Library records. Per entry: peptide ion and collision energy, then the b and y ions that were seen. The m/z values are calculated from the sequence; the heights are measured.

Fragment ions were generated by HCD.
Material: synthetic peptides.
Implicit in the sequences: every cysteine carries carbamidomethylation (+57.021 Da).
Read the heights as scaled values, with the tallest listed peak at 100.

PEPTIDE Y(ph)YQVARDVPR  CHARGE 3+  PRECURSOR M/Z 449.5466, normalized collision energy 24
175.119 2 y(1)
272.172 4 y(2)
321.688 5 y(5)++
357.206 23 y(6)++
371.240 4 y(3)
406.741 57 y(7)++
407.100 7 b(2)
470.770 100 y(8)++
486.267 2 y(4)
535.159 6 b(3)
552.301 27 y(9)++

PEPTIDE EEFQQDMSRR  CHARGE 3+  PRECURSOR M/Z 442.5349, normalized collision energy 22
175.119 1 y(1)
209.630 1 y(3)++
259.092 5 b(2)
275.150 10 y(4)++
332.663 23 y(5)++
396.693 87 y(6)++
460.722 82 y(7)++
534.256 100 y(8)++
598.777 7 y(9)++

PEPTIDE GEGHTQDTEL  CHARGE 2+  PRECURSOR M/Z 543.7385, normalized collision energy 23
132.102 52 y(1)
187.071 7 b(2)
261.145 16 y(2)
362.192 5 y(3)
363.146 2 b(7)++
381.152 4 b(4)
413.670 21 b(8)++
477.219 3 y(4)
478.191 84 b(9)++
482.199 4 b(5)
605.278 1 y(5)
610.258 14 b(6)
706.325 2 y(6)
725.285 25 b(7)
826.333 58 b(8)
900.406 4 y(8)
955.375 100 b(9)

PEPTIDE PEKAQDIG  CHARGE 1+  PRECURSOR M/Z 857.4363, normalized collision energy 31
227.103 47 b(2)
355.198 60 b(3)
426.235 63 b(4)
432.209 5 y(4)
503.246 5 y(5)
554.293 48 b(5)
631.341 51 y(6)
669.320 85 b(6)
760.384 5 y(7)
782.404 100 b(7)

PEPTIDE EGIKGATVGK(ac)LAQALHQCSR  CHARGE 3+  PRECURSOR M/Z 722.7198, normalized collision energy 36
175.119 24 y(1)
187.071 27 b(2)
262.151 5 y(2)
300.155 6 b(3)
329.182 6 b(7)++
344.153 33 y(5)++
422.182 30 y(3)
485.272 6 b(5)
492.280 6 b(10)++
535.762 14 y(9)++
550.240 62 y(4)
556.309 14 b(6)
592.304 5 y(10)++
687.299 100 y(5)
705.867 14 y(12)++
755.401 5 y(13)++
756.425 18 b(8)
800.383 68 y(6)
813.446 17 b(9)
869.954 6 y(16)++
871.420 81 y(7)
934.002 6 y(17)++
983.552 21 b(10)
999.479 67 y(8)
1070.516 90 y(9)
1183.600 42 y(10)
1410.727 20 y(12)

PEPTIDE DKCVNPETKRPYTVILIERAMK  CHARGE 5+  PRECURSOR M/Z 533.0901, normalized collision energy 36
147.113 100 y(1)
244.129 27 b(2)
253.149 5 y(4)++
278.153 6 y(2)
309.139 19 b(5)++
317.671 3 y(5)++
349.190 5 y(3)
357.666 5 b(6)++
374.213 21 y(6)++
404.160 34 b(3)
430.755 43 y(7)++
446.260 3 y(11)+++
487.297 28 y(8)++
503.228 29 b(4)
505.292 14 y(4)
530.645 3 y(13)+++
563.619 2 b(14)+++
573.343 14 y(14)+++
587.355 8 y(10)++
607.026 40 y(15)+++
617.271 25 b(5)
634.334 42 y(5)
650.040 11 y(16)+++
668.886 3 y(11)++
682.391 36 y(17)+++
717.413 4 y(12)++
720.405 12 y(18)+++
747.418 54 y(6)
795.430 3 b(20)+++
844.925 6 b(14)++
859.511 4 y(14)++
860.502 41 y(7)
910.035 8 y(15)++
973.586 12 y(8)

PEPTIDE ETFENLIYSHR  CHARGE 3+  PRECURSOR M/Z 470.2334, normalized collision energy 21
175.119 2 y(1)
200.109 2 y(3)++
231.098 5 b(2)
281.640 20 y(4)++
312.178 3 y(2)
338.182 14 y(5)++
394.724 16 y(6)++
399.210 15 y(3)
451.746 55 y(7)++
516.267 86 y(8)++
562.273 66 y(4)
589.801 100 y(9)++
621.251 4 b(5)
640.325 8 y(10)++
675.357 18 y(5)
734.336 8 b(6)
788.441 2 y(6)
902.484 2 y(7)

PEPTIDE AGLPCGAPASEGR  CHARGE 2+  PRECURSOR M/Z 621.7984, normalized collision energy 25
242.150 2 b(3)
499.233 1 b(5)
501.227 100 y(10)++
557.769 5 y(11)++
616.305 9 y(6)
627.292 4 b(7)
744.363 4 y(8)
904.394 2 y(9)
1001.447 9 y(10)